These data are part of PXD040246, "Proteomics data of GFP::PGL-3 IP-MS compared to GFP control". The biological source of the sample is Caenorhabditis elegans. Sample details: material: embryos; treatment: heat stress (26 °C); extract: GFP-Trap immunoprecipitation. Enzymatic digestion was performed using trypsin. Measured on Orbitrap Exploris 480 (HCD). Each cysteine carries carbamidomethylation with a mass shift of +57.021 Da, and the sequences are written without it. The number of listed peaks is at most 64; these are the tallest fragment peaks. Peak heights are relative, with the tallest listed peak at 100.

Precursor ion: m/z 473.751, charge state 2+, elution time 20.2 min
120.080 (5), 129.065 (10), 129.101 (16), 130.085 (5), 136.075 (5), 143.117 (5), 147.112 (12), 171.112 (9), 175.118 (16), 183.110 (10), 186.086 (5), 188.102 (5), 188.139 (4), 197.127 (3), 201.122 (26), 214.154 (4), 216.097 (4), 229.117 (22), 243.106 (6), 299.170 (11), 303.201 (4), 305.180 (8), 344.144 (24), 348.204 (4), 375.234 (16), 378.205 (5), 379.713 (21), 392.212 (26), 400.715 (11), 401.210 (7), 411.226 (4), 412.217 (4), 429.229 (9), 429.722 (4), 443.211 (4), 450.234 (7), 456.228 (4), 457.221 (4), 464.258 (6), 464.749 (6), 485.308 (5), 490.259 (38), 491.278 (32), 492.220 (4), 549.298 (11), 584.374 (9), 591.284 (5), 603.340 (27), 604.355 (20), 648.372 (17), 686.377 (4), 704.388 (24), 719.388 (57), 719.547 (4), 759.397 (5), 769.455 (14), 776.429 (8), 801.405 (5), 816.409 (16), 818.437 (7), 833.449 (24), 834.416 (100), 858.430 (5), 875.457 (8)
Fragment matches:
y1: 175.12
y3: 375.23
y4: 490.26
y5: 603.34
y6: 704.39
y7: 818.44
y8: 875.46
b2: 129.07
b3: 243.11
y6-18: 686.38
y7-17: 801.41
y7-18^2: 400.72
y7-17^2: 401.21
y8-17: 858.43
y8-18^2: 429.23
y8-17^2: 429.72
p-18^2: 464.75
First choice: AGNTLDSIR
P(correct): 99%
Modifications: none; Source protein: Mitochondrial Rho GTPase 1 (miro-1, Q94263); Position in protein: 400-408; Taxon: Caenorhabditis elegans; Precursor neutral mass: 945.487 Da